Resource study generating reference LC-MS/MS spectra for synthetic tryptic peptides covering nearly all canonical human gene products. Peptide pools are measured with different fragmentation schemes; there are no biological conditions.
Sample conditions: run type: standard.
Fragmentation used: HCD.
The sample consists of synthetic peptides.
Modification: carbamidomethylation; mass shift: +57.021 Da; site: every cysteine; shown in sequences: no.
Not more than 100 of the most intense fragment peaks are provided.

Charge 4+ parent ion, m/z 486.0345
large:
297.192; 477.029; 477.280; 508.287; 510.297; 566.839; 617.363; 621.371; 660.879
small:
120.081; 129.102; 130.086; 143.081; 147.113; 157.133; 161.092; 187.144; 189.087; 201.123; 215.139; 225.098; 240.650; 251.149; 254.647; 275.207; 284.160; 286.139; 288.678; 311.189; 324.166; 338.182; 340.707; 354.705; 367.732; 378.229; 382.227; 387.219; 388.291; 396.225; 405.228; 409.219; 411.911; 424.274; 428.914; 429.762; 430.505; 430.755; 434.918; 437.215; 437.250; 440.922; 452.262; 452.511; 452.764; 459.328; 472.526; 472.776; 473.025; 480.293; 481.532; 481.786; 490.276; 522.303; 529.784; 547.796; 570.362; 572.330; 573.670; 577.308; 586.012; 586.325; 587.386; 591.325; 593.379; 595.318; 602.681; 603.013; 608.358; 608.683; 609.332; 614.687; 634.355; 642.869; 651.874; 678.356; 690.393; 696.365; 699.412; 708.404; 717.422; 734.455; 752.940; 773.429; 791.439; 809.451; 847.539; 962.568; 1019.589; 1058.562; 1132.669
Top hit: VSHLAISTLGDLFQALKK (99%)
Theoretical neutral mass: 1940.1095 Da | Error: -0.3 ppm | Order taken from the database: S2-H3
Labelled peaks:
| m/z | ion |
|---|---|
| 510.297 | y9 2+ |
| 566.839 | y10 2+ |
| 660.879 | y12 2+ |
| 508.287 | b5 |
| 617.363 | y11 2+ |
| 621.371 | b6 |
| 614.687 | y17 3+ |
| 481.786 | y8 2+ |
| 791.439 | b8-H2O |
| 1019.589 | y9 |
| 734.455 | y6 |
| 424.274 | y7 2+ |
| 587.386 | y5 |
| 459.328 | y4 |
| 809.451 | b8 |
| 120.081 | immonium F |
| 187.144 | internal TL-CO |
| 437.250 | b4 |
| 378.229 | y10 3+ |
| 708.404 | b7 |
| 651.874 | y12-H2O 2+ |
| 690.393 | b7-H2O |
| 409.219 | internal SHLA |
| 717.422 | y13 2+ |
| 847.539 | y7 |
| 472.776 | y8-H2O 2+ |
| 275.207 | y2 |
| 147.113 | y1 |
| 324.166 | b3 |
| 481.532 | precursor-H2O 4+ |
| 189.087 | internal ST |
| 286.139 | internal LGD |
| 411.911 | y11 3+ |
| 254.647 | b5 2+ |
| 129.102 | y1-H2O |
| 354.705 | b7 2+ |
| 608.358 | y11-H2O 2+ |
| 480.293 | a5 |
| 161.092 | internal ST-CO |
| 396.225 | b8-H2O 2+ |
| 388.291 | y3 |
| 367.732 | y6 2+ |
| 440.922 | y12 3+ |
| 338.182 | internal SHL |
| 570.362 | y5-NH3 |
| 215.139 | internal TL |
| 311.189 | b6 2+ |
| 452.764 | b9-H2O 2+ |
| 962.568 | y8 |
| 593.379 | a6 |
| 225.098 | internal SH |
| 130.086 | y1-NH3 |
| 201.123 | internal IS |
| 405.228 | b8 2+ |
| 1132.669 | y10 |
| 251.149 | internal HL |
| 547.796 | b11 2+ |
| 752.940 | y14 2+ |